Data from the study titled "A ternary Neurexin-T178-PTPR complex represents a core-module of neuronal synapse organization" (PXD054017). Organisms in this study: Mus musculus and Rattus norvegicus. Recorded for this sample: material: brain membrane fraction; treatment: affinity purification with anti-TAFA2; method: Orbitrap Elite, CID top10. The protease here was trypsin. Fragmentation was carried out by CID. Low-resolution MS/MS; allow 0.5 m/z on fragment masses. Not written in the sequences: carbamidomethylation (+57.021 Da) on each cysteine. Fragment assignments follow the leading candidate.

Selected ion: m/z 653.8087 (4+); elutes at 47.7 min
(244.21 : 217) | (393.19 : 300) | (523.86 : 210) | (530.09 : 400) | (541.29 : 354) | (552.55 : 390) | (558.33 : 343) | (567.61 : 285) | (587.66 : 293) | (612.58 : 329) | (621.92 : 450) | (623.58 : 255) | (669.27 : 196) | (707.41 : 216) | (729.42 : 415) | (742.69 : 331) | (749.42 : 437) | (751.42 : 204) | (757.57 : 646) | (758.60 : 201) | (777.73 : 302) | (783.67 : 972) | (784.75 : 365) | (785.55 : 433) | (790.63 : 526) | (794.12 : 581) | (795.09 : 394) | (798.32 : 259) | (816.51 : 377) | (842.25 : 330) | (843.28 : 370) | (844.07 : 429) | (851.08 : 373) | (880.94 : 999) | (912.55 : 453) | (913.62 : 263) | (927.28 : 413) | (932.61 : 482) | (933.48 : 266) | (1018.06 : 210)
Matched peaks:
* 244.21 = y2
* 749.42 = y7
* 912.55 = y8
* 729.42 = y13²⁺
* 794.12 = y14²⁺
* 843.28 = y15²⁺
* 783.67 = y20³⁺
* 816.51 = y21³⁺
* 669.27 = b5
* 798.32 = b6
* 927.28 = b7
* 851.08 = b14²⁺
* 567.61 = b14³⁺
* 932.61 = b15²⁺
* 757.57 = b19³⁺
* 790.63 = b20³⁺
* 623.58 = y11-H2O²⁺
* 523.86 = y14-H2O³⁺ or b13-H2O³⁺
* 530.09 = b13³⁺ or y14³⁺
* 913.62 = y8 iso1
Sequences that fit:
* (+27.99)-HVCDEEEVEGHHTIYIGVHVPK, more likely than not
Precursor neutral mass: 2611.206 Da